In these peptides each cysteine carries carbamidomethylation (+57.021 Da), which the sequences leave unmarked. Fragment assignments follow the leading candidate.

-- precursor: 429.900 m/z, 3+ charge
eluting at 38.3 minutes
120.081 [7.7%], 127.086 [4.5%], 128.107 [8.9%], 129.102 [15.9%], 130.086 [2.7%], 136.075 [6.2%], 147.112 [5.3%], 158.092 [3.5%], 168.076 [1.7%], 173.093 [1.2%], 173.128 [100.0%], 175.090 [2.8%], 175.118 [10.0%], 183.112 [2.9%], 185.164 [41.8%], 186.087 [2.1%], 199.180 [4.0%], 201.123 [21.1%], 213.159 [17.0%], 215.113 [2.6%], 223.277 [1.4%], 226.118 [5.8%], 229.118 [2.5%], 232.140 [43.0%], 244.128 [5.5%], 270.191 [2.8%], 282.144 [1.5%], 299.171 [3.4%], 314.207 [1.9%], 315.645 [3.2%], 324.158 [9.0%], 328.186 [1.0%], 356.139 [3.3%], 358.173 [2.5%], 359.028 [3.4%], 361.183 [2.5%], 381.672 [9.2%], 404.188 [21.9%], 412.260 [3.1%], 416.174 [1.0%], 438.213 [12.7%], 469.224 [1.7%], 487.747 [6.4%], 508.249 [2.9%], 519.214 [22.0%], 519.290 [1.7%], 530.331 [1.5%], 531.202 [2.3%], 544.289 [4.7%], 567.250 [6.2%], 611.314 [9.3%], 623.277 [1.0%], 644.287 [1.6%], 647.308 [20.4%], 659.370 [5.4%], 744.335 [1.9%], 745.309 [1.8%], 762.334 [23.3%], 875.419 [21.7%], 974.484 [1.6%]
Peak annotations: 175.118 [y1 +R], 232.140 [y2 +G], 404.188 [y4 +GD], 519.214 [y5 +D], 647.308 [y6 +K], 324.158 [y6++], 762.334 [y7 +D], 381.672 [y7++], 875.419 [y8 +L], 438.213 [y8++], 974.484 [y9 +V], 487.747 [y9++], 544.289 [y10++ +L], 201.123 [b2 +SI], 314.207 [b3 +L], 158.092 [y1-NH3], 215.113 [y2-NH3], 315.645 [y6-NH3++], 745.309 [y7-NH3], 183.112 [b2-H2O], 173.128 [a2], 185.164 [internal LV-CO], 213.159 [internal LV], 229.118 [internal LD], 244.128 [internal DK], 328.186 [internal VLD], 416.174 [internal DKDG]
Proposed sequence: SILVLDKDGDGR
Match probability: 0.99
Lower-ranked matches: nothing close
Modifications: none; Formula: C54H94N16O20; Calculated mass: 1286.6830 Da; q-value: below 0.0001; Protein: Calcineurin subunit B type 2 (Ppp3r2, Q63811); Organism: Mus musculus; Neutral mass: 1286.678 Da

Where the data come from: The origin of the sample is Mus musculus. Lysis in urea/thiourea/SDS buffer, DTT reduction, IAM alkylation, trypsin digestion; high-pH reversed-phase fractionation into five fractions; Ultimate 3000 nanoLC with Q Exactive HF data-dependent MS/MS. Conditions of this sample: material: male germ cells; time: round spermatids; fraction: fraction 1. For digestion, trypsin was used. Recorded with HCD fragmentation (instrument: Q Exactive HF).